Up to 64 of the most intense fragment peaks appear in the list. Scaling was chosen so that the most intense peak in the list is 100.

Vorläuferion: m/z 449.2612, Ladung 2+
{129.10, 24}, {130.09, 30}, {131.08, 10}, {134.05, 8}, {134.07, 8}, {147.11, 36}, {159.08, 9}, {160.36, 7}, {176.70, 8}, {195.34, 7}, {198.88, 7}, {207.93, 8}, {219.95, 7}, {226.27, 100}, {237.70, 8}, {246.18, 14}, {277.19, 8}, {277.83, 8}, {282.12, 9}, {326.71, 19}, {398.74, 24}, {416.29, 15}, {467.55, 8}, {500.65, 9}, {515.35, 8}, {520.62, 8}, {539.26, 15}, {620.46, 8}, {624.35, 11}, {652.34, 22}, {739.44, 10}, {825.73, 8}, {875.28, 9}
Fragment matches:
- 129.10: y1-H2O
- 130.09: y1-NH3
- 131.08: a2
- 147.11: y1
- 159.08: b2
- 246.18: y2
- 282.12: internal-GSH
- 326.71: y6^2
- 398.74: y8^2
- 416.29: y4
- 515.35: y5
- 539.26: b6
- 624.35: a7
- 652.34: b7
- 739.44: y7
Assignment: TGSHVGIVK
Confidence in the match: 99%
Modified residues: none | Molecular formula: C39H68N12O12 | Calculated mass: 896.5080 Da | Order not shown by the fragments: none

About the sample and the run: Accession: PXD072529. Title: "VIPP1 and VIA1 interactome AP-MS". Organisms in this study: Synechocystis sp. PCC 6803 and Chlamydomonas reinhardtii. Recorded for this sample: extract: co-immunoprecipitation eluate, in-gel trypsin digest. Proteins were subjected to digestion with trypsin. Fragmentation type: HCD.